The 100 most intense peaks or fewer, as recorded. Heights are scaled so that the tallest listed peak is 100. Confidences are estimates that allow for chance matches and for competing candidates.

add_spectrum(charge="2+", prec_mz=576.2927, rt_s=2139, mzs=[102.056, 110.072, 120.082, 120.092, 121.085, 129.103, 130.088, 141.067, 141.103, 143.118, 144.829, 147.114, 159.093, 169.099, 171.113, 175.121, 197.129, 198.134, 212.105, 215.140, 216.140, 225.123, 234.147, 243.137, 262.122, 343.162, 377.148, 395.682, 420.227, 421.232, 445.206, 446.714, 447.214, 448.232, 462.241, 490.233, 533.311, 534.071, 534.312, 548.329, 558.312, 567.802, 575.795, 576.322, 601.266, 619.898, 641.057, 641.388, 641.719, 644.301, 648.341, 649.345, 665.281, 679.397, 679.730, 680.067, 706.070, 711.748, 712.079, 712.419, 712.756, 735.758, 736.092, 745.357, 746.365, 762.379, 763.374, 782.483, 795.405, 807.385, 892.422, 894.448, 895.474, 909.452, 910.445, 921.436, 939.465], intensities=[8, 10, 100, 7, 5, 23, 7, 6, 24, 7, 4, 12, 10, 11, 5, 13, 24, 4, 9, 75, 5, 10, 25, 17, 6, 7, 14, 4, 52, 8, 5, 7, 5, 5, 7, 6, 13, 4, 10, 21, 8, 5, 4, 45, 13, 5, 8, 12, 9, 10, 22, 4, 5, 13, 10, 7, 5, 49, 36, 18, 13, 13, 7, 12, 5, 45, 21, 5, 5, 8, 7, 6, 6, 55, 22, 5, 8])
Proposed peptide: ELFNDIWSK
ID confidence: 0.99
Molecular formula: C54H78N12O16 | Theoretical neutral mass: 1150.5659 Da | Error: +4.3 ppm | Bond coverage: 7 of 8 | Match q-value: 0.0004 | Protein: N-acetyltransferase (C3Y92_01725, A0A4P6HGG4) | Observed mass: 1150.571 Da | Residues whose order the peaks leave open: E1-L2
Assigned peaks: 120.082 F immonium | 215.140 a2 | 909.452 y7 | 420.227 y3 | 762.379 y6 | 234.147 y2 | 129.103 y1-H2O | 648.341 y5 | 243.137 b2 | 377.148 int. FND | 601.266 b5-H2O | 533.311 y4 | 147.114 y1 | 745.357 y6-NH3 | 225.123 b2-H2O | 159.093 W immonium | 421.232 y3 isotope | 102.056 a1 | 446.714 y7-NH3 2+ | 343.162 int. NDI | 130.088 y1-NH3 | 892.422 y7-NH3 | 490.233 int. LFND | 262.122 int. FN | 121.085 F immonium isotope | 447.214 y7-NH3 2+ isotope | 746.365 y6-NH3 isotope | 649.345 y5 isotope

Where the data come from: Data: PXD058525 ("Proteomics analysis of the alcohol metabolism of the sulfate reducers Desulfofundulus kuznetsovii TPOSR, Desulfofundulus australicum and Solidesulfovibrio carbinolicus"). Recorded for this sample: material: cells; genotype: wild type; treatment: electron donor: methanol; dose: 20 mM; medium: sulfate basal medium with cobalt and vitamin B12; time: mid-exponential phase. The peptides result from digestion with trypsin. Acquisition details: instrument Orbitrap Exploris 480, fragmentation HCD.